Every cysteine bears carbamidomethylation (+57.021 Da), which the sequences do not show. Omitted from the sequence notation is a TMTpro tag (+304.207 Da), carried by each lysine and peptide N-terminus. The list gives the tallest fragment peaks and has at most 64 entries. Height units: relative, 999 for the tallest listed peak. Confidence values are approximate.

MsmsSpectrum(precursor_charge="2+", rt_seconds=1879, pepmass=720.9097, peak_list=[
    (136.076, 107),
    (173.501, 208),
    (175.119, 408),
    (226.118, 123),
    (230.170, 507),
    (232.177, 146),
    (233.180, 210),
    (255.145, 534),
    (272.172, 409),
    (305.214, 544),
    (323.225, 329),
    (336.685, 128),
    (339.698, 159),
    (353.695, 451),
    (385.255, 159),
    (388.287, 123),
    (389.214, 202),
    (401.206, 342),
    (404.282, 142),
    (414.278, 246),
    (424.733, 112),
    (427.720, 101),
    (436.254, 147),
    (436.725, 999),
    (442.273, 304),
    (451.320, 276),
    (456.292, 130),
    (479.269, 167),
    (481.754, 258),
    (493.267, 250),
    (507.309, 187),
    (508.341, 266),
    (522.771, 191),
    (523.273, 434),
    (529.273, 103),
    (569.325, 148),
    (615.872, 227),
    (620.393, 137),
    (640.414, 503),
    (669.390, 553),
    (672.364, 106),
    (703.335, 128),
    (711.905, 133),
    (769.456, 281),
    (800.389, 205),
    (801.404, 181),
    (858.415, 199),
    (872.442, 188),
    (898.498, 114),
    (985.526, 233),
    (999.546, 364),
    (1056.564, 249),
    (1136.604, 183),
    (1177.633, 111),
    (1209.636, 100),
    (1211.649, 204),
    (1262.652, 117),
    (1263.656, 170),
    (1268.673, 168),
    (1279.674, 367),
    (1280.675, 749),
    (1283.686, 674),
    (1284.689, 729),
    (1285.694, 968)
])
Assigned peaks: 175.119 is y1 | 272.172 is y2 | 385.255 is y3 | 456.292 is y4 | 640.414 is y6 | 769.456 is y7 | 898.498 is y8 | 999.546 is y9 | 442.273 is b1 | 672.364 is b3 | 801.404 is b4 | 872.442 is b5 | 436.725 is b5++ | 985.526 is b6 | 493.267 is b6++ | 1056.564 is b7 | 255.145 is y2-NH3 | 427.720 is b5-H2O++ | 414.278 is a1 | 711.905 is prec-H2O++ | 305.214 is cleaved tag
Hits:
#1 HTEEALALPR	almost certain, 99%
Molecular formula: C57[13C]7H106N16[15N]2O19
Calculated monoisotopic mass: 1439.8057 Da
Precursor error: -0.6 ppm
Matched intensity: 36%
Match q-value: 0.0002
Measured neutral mass: 1439.805 Da
Order not shown by the fragments: none

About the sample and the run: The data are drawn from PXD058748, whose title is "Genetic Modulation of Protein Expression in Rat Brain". Species sampled: Rattus norvegicus. Experimental condition: material: whole brain. Digested with trypsin. Spectra were recorded on Orbitrap Fusion using HCD fragmentation.